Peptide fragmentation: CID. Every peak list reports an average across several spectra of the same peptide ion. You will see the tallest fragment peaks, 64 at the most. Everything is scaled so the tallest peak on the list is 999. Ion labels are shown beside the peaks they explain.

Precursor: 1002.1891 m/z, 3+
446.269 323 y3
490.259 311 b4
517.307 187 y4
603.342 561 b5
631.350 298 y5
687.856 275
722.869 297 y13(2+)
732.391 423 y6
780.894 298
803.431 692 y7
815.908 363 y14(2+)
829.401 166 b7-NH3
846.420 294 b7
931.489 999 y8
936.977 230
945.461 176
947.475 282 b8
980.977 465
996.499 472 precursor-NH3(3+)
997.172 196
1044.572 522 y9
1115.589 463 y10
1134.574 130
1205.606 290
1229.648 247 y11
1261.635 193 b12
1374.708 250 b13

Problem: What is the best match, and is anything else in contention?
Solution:
#1 LVNYINETSVAGLWSQNAIQATNAWLK 99%